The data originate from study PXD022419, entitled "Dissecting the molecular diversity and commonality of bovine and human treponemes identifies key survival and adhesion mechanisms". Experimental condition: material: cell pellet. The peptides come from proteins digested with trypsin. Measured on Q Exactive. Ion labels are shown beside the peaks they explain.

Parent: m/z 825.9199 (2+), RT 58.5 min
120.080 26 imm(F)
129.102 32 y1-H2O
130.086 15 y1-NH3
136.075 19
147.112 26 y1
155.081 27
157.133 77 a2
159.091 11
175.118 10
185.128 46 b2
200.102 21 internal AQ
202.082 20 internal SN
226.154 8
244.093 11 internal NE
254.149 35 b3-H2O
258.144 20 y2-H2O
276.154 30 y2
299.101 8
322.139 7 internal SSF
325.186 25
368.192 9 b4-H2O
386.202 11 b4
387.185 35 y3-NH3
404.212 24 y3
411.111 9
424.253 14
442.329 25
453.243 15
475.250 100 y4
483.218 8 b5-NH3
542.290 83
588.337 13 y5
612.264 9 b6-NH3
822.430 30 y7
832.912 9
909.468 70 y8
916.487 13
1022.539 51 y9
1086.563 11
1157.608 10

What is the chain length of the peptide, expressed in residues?
The peptide has 15 residues.

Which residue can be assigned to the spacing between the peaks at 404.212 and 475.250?
The step is 71.038; alanine (A) has residue mass 71.037 and matches it.

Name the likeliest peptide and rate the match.
ALSNNELSSFIAQEK
Confidence: 99%

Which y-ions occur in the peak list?
y1, y2, y3, y4, y5, y7, y8 and y9.